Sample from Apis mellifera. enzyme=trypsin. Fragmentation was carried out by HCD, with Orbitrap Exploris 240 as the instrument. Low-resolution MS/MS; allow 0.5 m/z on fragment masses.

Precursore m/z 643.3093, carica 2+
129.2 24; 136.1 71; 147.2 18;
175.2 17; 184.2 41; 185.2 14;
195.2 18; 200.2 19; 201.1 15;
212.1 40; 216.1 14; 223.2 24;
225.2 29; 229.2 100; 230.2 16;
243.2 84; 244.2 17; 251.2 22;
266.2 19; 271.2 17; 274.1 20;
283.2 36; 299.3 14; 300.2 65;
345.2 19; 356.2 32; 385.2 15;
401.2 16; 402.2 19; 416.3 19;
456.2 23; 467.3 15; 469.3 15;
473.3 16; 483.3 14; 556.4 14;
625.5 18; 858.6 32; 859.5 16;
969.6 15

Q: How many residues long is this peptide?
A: The peptide has 12 residues.

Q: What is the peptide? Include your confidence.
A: NNAQSQSSIIHS
Certainty: 99%

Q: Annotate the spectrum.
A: 243.2 (y(2)), 356.2 (y(3)), 469.3 (y(4)), 556.4 (y(5)), 858.6 (y(8)), 229.2 (b(2)), 300.2 (b(3)), 225.2 (y(2)-H2O), 969.6 (y(9)-NH3), 212.1 (b(2)-NH3), 283.2 (b(3)-NH3), 859.5 (y(8) isotope)